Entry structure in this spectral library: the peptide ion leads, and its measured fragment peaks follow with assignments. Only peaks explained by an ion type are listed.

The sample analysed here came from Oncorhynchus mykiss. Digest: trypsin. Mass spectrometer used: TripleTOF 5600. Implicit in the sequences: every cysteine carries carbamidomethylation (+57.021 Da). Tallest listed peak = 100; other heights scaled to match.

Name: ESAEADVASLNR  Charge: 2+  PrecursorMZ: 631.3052
270.109 16 b3-H2O+
272.126 11 internal AEA
288.115 11 b3+
289.162 12 y2+
387.150 9 internal AEAD
399.150 35 b4-H2O+
489.277 56 y4+
560.314 100 y5+
585.215 19 b6-H2O+
659.383 89 y6+
774.412 86 y7+
956.477 9 y9-H2O+
1045.524 30 y10+
Confidence in the match: 99%

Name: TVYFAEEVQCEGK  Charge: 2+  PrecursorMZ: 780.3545
201.087 10 internal AE
201.122 17 b2+
204.135 13 y2+
259.091 19 internal EE
333.173 13 y3+
364.183 34 b3+
511.218 10 internal YFAE
603.239 24 y5-H2O+
621.265 27 y5+
720.339 37 y6+
960.428 10 y8-H2O+
978.413 57 y8+
1049.443 100 y9+
1179.476 10 y10-NH3+
1196.530 58 y10+
1341.569 10 y11-H2O+
1359.565 40 y11+
Confidence in the match: 99%

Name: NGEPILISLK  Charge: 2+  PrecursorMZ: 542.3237
260.197 5 y2+
283.108 3 b3-H2O+
284.086 9 b3-NH3+
301.115 36 b3+
324.228 8 internal PIL
347.230 14 y3+
392.270 14 y7++
460.309 14 y4+
524.347 6 internal PILIS
573.397 12 y5+
686.495 9 y6+
765.509 2 y7-H2O+
783.529 100 y7+
894.571 4 y8-H2O+
912.584 6 y8+
Confidence in the match: 99%